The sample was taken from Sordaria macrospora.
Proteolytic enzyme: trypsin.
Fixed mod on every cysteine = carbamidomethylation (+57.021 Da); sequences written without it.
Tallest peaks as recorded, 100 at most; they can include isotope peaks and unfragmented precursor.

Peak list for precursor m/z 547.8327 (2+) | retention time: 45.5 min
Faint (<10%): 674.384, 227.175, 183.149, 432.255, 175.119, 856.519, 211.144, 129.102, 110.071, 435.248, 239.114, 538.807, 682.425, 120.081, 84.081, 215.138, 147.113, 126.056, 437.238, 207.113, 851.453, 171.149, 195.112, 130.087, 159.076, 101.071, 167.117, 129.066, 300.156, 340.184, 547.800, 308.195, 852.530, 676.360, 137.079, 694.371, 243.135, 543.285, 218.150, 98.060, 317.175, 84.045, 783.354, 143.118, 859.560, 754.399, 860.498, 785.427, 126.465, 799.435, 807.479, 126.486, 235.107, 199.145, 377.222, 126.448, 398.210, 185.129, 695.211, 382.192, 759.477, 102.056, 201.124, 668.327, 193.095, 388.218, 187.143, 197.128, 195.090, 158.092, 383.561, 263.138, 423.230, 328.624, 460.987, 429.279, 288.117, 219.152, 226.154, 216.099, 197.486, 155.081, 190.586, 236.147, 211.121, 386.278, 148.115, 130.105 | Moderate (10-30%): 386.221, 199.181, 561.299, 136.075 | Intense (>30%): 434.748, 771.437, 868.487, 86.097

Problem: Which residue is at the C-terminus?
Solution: It is arginine (R).

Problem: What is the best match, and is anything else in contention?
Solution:
1. ILPPIEGTVR	secure, 99%

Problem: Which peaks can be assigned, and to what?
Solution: 175.12 is y1 +R | 432.26 is y4 +GTV | 561.30 is y5 +E | 674.38 is y6 +I | 771.44 is y7 +P | 386.22 is y7 2+ | 868.49 is y8 +P | 434.75 is y8 2+ | 227.18 is b2 +IL | 158.09 is y1-NH3 | 543.29 is y5-H2O | 199.18 is a2 | 159.08 is int GT | 167.12 is int PP-CO | 183.15 is int LP-CO | 195.11 is int PP | 201.12 is int TV | 211.14 is int LP | 215.14 is int IE-CO | 243.14 is int IE | 288.12 is int EGT | 300.16 is int IEG | 308.20 is int LPP | 437.24 is int PPIE | 84.05 is E-H2O immonium | 86.10 is L/I immonium | 102.06 is E immonium | 435.25 is y8 2+ isotope

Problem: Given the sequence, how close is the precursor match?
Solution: The theoretical m/z is 547.8320, which gives an error of +1.2 ppm.